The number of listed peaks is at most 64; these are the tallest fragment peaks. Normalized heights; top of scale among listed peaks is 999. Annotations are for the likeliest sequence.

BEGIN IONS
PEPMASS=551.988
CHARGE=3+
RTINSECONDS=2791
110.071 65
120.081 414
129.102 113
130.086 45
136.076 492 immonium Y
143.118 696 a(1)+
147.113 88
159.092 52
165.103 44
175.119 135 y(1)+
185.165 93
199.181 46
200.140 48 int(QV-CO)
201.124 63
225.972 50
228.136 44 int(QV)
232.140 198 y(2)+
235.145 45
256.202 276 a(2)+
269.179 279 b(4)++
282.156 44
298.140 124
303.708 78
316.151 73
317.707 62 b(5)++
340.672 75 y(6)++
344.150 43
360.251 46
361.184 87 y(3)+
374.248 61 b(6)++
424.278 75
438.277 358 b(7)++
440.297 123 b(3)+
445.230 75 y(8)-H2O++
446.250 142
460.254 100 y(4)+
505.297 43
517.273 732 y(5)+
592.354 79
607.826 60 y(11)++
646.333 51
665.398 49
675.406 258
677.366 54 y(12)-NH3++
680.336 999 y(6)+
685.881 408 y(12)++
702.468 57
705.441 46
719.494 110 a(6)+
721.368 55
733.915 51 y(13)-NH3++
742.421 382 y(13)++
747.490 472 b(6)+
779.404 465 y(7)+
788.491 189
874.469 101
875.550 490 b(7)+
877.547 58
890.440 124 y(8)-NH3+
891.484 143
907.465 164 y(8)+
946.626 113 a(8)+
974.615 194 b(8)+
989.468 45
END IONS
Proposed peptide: [+57.0215]-LIRPPIQVYGVEGR (confidence 85%); another sequence or form (confidence 15%)
Molecular formula: C75H124N22O20; Theoretical neutral mass: 1652.9362 Da; Matched intensity: 73%; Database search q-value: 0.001; Observed mass: 1652.942 Da; Order taken from the database: none

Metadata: The sample was obtained from Scophthalmus maximus. Recorded for this sample: material: liver lipid droplets; time: 48 hours post-injection; treatment: PBS injection (control). Peptides were generated by digestion with trypsin. Peptides were fragmented with HCD and the spectra were recorded on Q Exactive HF.